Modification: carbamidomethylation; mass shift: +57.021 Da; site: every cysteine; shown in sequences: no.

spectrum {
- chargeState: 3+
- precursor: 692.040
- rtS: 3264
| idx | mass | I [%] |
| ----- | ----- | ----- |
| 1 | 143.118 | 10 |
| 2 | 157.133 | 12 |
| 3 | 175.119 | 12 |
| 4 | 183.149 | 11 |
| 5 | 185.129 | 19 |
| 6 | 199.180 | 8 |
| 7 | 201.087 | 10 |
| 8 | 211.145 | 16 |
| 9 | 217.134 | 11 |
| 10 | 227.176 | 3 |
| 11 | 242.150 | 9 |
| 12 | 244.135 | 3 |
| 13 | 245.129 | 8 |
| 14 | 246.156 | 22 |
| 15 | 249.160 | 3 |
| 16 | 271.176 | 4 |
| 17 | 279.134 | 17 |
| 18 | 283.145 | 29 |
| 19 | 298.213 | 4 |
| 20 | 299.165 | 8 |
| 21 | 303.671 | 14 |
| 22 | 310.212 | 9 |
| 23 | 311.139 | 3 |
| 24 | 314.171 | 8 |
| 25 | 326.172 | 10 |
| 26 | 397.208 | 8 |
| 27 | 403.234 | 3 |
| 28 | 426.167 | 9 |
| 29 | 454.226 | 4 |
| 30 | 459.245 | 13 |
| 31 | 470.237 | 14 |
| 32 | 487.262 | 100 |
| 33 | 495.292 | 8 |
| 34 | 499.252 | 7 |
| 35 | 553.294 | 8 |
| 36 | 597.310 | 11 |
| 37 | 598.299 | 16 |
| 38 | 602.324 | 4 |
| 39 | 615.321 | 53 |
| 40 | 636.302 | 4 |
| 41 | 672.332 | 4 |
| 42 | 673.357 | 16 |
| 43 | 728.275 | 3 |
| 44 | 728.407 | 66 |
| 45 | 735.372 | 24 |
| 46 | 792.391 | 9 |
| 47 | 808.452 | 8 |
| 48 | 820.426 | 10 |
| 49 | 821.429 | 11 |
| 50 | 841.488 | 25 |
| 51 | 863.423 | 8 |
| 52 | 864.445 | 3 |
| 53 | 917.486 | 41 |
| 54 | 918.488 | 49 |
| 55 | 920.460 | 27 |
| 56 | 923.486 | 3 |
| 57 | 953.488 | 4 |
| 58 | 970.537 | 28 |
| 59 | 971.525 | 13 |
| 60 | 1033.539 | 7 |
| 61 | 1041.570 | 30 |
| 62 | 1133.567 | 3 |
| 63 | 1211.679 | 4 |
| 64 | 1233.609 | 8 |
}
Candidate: FYDPLVGAGIAELIQPNTR
Match confidence: 99%
Mods: none; Formula: C95H148N24O28; Calculated monoisotopic mass: 2073.0895 Da; Explained intensity: 66%; Cleavages seen: 14 of 18; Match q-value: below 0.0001; Residues the ladder does not order: F1-Y2, P4-L5, P16-T18
Matched peaks: int(IA-28) (157.133); y1 (175.119); int(PL-28) (183.149); int(IA) (185.129); int(LI-28) (199.180); int(AE) (201.087); int(PL) (211.145); int(LI) (227.176); int(IQ) (242.150); y4^2 (244.135); a2 (283.145); int(PLV) (310.212); b2 (311.139); int(IAE) (314.171); int(DPL) (326.172); b3 (426.167); y4-17 (470.237); y4 (487.262); int(PLVGAG) (495.292); y5-18 (597.310); y5-17 (598.299); y5 (615.321); b5 (636.302); y6 (728.407); b6 (735.372); b7 (792.391); y7 (841.488); b8 (863.423); b9 (920.460); y8 (970.537); b10 (1033.539); y9 (1041.570); y11 (1211.679); b12 (1233.609)

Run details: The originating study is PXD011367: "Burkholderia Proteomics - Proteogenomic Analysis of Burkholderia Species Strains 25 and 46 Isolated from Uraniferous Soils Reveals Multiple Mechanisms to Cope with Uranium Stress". The sample was obtained from Burkholderia sp. H5.7(2011). Experimental condition: strain: SRS-46; genome: SAMN08567954; material: cells; treatment: untreated (no uranium); dose: 0 µM uranium; time: 1 day; medium: 4 M medium with 0.04% yeast extract. The proteins were cleaved with trypsin. Measured on Q Exactive.